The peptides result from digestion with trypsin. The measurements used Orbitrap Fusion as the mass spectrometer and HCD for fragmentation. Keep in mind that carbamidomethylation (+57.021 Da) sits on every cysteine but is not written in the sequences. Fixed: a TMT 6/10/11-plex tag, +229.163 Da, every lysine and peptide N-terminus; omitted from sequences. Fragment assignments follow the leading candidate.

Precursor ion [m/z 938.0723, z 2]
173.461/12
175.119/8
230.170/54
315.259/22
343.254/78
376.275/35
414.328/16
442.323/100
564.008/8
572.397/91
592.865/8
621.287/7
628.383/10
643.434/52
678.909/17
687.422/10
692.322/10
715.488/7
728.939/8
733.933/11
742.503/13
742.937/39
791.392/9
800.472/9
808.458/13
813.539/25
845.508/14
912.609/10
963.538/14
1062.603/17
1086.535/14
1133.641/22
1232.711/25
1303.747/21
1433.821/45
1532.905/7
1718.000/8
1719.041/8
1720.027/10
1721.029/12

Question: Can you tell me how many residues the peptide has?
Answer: Its length is 14 residues.

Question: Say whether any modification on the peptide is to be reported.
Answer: No modifications to list.

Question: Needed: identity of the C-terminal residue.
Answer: That is lysine (K).

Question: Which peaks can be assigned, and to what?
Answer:
y1	376.275
y3	572.397
y4	643.434
y5	742.503
y6	813.539
y7	912.609
y12	1433.821
b1	343.254
b2	442.323
b6	800.472
b7	963.538
b8	1062.603
b9	1133.641
b10	1232.711
b11	1303.747
a1	315.259
a2	414.328
internal-PSSSYV	621.287
tag ion	230.170

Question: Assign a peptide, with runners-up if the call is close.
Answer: LVPSSSYVAVAPVK (prob. 0.99)

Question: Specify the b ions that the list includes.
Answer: b1, b2, b6, b7, b8, b9, b10 and b11.

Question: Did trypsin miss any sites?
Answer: Count: 0.